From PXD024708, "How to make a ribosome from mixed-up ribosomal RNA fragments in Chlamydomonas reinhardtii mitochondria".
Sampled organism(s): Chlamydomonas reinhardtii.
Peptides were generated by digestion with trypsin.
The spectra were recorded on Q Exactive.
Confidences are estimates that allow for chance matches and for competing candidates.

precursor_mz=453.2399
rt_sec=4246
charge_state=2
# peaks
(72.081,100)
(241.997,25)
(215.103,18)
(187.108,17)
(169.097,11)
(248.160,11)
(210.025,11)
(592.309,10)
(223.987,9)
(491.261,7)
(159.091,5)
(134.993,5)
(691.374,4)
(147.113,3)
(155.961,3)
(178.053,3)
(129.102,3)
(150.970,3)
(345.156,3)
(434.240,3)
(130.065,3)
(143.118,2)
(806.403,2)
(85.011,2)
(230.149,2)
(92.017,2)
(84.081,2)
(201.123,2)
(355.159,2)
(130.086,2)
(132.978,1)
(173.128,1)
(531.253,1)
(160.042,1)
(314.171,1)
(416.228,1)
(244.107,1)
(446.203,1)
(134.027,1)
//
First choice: VDVTGWTK
Confidence: 0.99
PTMs: none | Elemental formula: C41H64N10O13 | Precursor mass error: -0.2 ppm | Backbone bonds with an ion: 7 of 7 | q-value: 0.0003 | Protein match: Large ribosomal subunit protein uL3m (CHLRE_01g022250v5, A0A2K3E681) | Neutral mass: 904.465 Da | Residues the ladder does not order: none
Labelled peaks:
m/z 147.113: y1
m/z 248.160: y2
m/z 434.240: y3
m/z 491.261: y4
m/z 592.309: y5
m/z 691.374: y6
m/z 806.403: y7
m/z 215.103: b2
m/z 314.171: b3
m/z 129.102: y1-H2O
m/z 130.086: y1-NH3
m/z 230.149: y2-H2O
m/z 416.228: y3-H2O
m/z 187.108: a2
m/z 173.128: internal VT-CO
m/z 201.123: internal VT
m/z 244.107: internal GW
m/z 345.156: internal TGW
m/z 446.203: internal TGWT
m/z 72.081: V immonium
m/z 84.081: K-NH3 immonium
m/z 159.091: W immonium